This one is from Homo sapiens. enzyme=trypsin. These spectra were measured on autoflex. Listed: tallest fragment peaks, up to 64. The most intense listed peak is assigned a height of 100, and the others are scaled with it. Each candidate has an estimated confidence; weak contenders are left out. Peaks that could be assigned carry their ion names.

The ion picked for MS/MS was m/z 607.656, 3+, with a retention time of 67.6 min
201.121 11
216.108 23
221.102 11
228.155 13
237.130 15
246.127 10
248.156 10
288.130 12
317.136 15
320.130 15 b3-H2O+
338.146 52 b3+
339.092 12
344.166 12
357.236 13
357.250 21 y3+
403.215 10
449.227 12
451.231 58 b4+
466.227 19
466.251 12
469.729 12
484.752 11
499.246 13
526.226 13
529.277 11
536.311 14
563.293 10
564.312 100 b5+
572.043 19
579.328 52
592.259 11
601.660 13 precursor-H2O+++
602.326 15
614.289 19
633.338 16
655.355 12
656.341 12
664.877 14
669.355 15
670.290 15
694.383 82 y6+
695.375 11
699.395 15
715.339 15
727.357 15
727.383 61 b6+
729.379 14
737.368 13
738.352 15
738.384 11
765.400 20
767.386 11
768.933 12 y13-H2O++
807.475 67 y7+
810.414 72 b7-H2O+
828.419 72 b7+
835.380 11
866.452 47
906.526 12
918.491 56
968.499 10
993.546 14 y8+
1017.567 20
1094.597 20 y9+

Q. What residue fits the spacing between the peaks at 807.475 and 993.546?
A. A difference of 186.071 is observed; it matches tryptophan (W), residue mass 186.079.

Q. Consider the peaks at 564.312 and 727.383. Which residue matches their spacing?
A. A gap of 163.071 fits tyrosine (Y), residue mass 163.063.

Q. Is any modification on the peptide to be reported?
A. None to report.

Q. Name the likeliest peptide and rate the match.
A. HEALLYTWLAEHKPL (99%)

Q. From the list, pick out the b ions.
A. b3, b4, b5, b6 and b7.

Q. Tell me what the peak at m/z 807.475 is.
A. m/z 807.475 corresponds to y7+, i.e. the last 7 residues (LAEHKPL), charge 1+.